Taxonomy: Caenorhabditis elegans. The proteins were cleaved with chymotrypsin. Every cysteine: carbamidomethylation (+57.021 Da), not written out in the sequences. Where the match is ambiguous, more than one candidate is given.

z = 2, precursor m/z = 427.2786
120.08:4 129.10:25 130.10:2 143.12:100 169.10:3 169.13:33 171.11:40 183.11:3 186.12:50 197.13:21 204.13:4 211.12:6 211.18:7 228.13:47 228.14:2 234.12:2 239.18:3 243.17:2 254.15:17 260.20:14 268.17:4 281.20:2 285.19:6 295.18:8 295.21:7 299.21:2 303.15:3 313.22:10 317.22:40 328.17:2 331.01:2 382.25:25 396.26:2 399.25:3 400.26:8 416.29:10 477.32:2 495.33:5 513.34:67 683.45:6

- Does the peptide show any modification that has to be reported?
  No, none.

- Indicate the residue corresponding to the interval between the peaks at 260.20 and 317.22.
  It works out to 57.02, which fits glycine (G) (residue mass 57.02).

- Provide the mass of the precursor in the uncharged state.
  Subtract 1.00728 from the m/z and multiply the result by 2: 852.543 Da.

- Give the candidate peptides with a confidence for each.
  GIGIPVGKL (prob. 99%)

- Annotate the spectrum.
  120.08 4 none
129.10 25 none
130.10 2 none
143.12 100 a2
169.10 3 none
169.13 33 internal PV-CO
171.11 40 b2
183.11 3 none
186.12 50 internal GK
197.13 21 internal PV
204.13 4 none
211.12 6 none
211.18 7 none
228.13 47 b3
228.14 2 none
234.12 2 none
239.18 3 none
243.17 2 y2-NH3
254.15 17 internal PVG
260.20 14 y2
268.17 4 internal GIP
281.20 2 none
285.19 6 internal VGK
295.18 8 none
295.21 7 none
299.21 2 y3-H2O
303.15 3 none
313.22 10 none
317.22 40 y3
328.17 2 none
331.01 2 none
382.25 25 internal PVGK
396.26 2 none
399.25 3 none
400.26 8 none
416.29 10 y4
477.32 2 none
495.33 5 none
513.34 67 y5
683.45 6 y7

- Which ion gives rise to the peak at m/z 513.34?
  m/z 513.34 = y5; the last 5 residues (PVGKL), charge 1+.

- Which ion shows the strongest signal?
  The ion a2 accounts for m/z 143.12: the first 2 residues (GI), charge 1+, minus CO.

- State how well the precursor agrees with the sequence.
  The theoretical m/z is 427.2789, which gives an error of -0.8 ppm.

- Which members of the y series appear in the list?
  y2, y3, y4, y5 and y7.